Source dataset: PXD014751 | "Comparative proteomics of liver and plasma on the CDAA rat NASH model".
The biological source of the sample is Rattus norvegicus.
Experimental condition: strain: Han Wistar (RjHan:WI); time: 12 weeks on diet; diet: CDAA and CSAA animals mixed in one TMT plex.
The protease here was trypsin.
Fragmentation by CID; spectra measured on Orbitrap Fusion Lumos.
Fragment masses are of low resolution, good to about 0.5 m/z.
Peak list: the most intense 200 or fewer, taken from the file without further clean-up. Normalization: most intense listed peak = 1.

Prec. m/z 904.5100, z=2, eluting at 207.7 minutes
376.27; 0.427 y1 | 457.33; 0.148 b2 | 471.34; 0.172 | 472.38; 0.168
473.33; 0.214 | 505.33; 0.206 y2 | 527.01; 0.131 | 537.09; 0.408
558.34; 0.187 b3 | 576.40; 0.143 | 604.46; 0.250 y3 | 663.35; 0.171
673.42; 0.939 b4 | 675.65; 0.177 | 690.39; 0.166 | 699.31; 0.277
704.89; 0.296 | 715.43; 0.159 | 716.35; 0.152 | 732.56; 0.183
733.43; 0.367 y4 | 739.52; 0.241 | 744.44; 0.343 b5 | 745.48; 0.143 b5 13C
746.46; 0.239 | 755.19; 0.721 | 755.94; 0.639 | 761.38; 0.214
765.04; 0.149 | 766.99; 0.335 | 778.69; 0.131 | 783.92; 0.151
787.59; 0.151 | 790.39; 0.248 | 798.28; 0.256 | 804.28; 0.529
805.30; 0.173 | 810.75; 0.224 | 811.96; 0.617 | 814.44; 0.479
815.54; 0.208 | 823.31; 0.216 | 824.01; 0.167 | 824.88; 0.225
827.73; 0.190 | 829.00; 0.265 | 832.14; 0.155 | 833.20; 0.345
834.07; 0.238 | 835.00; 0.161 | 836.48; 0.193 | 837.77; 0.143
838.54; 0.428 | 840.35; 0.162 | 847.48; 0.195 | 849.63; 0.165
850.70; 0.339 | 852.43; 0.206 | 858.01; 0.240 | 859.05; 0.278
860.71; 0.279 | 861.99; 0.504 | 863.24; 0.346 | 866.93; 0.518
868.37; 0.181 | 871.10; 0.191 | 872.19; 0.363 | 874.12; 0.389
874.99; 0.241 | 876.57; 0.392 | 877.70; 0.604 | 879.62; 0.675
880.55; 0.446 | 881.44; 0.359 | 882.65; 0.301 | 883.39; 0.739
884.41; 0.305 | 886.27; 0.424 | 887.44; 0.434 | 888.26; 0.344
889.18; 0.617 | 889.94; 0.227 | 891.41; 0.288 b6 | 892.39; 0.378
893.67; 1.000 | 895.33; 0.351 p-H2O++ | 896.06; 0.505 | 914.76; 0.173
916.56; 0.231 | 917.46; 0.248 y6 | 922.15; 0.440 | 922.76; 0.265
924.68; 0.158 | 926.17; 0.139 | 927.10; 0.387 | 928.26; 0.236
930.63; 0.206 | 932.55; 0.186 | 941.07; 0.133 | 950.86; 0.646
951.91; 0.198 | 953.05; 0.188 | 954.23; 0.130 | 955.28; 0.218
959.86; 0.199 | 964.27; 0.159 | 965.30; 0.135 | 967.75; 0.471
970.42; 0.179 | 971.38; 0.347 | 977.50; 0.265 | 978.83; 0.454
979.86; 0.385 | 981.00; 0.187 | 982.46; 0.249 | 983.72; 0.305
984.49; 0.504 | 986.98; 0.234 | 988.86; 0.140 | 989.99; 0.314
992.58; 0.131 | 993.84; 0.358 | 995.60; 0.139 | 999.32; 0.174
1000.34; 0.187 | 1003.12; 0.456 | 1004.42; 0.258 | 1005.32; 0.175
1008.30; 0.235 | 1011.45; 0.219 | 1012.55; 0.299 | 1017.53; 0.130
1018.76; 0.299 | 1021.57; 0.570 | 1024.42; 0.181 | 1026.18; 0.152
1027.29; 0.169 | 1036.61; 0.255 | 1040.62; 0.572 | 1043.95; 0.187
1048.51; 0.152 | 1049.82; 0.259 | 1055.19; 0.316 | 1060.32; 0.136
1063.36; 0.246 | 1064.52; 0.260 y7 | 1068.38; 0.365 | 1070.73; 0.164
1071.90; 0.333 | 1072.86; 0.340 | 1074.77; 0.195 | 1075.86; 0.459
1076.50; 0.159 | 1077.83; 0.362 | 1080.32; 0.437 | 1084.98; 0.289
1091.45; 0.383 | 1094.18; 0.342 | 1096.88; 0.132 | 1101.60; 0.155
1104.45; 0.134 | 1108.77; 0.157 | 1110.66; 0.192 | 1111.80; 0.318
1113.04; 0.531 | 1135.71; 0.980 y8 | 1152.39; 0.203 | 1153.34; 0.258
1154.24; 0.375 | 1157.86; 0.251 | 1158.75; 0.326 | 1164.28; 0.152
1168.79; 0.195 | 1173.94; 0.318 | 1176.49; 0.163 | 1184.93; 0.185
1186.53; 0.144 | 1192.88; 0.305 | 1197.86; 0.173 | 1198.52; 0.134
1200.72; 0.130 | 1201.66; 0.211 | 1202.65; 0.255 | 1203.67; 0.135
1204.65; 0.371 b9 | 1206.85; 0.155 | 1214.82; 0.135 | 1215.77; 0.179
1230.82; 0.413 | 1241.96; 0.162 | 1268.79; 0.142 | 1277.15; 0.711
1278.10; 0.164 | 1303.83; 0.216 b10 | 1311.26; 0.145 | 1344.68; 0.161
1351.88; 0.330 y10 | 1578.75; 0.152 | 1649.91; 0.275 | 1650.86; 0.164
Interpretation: [TMT6plex]-NLTDAFLAEVEK[TMT6plex]
Match probability: 0.90
Molecular formula: C76[13C]8H136N16[15N]2O25 | Error: -4.3 ppm | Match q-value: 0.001 | Neutral mass: 1807.005 Da | Residues whose order the peaks leave open: N1-L2, L7-A8